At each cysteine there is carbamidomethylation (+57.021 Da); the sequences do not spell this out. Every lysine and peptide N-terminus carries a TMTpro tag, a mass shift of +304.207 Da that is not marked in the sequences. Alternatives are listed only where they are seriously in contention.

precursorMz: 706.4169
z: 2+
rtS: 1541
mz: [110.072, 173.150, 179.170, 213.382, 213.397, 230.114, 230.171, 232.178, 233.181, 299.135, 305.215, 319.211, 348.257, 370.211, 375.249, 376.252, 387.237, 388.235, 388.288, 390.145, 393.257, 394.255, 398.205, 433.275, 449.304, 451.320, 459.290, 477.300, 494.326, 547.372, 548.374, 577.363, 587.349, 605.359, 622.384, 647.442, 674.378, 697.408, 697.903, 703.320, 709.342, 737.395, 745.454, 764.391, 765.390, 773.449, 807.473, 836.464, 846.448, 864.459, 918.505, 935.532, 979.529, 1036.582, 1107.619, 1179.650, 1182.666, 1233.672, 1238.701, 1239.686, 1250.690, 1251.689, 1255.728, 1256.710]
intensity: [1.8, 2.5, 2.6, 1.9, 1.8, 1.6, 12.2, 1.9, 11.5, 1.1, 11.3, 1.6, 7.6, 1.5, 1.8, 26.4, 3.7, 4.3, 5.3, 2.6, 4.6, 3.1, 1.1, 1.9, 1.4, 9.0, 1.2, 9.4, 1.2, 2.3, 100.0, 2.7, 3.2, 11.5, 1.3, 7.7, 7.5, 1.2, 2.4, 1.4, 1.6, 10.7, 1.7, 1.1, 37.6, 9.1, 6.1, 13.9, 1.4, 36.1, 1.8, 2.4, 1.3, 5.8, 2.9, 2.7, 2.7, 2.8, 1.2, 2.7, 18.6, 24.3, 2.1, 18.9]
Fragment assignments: y1 +K (451.320); y2 +P (548.374); y3 +V (647.442); y4 +C (807.473); y5 +Q (935.532); y6 +T (1036.582); b1 +A (376.252); b2 +T (477.300); b3 +Q (605.359); b4 +C (765.390); b5 +V (864.459); y5-17 (918.505); b2-18 (459.290); b3-18 (587.349); b5-18 (846.448); a1 (348.257); a2 (449.304); a3 (577.363); a4 (737.395); a5 (836.464); prec-18^2 (697.408); prec-17^2 (697.903); TQ internal (230.114); TQC internal (390.145); tag ion (305.215)
Hits:
  ATQCVPK (confidence 99%)
PTMs: only the fixed ones
Formula: C49[13C]14H108N12[15N]4O17S
Explained intensity: 64%
Backbone bonds with an ion: 6 of 6
Organism: Homo sapiens
Neutral mass: 1410.819 Da

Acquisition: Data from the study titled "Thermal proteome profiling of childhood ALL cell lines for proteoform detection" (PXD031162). Species of origin: Homo sapiens. The sample: material: cells; health: childhood B cell precursor acute lymphoblastic leukemia; extract: soluble protein after heat treatment; fraction: 57. The proteins had been digested by trypsin. Peptides were fragmented with HCD and the spectra were recorded on Q Exactive HF.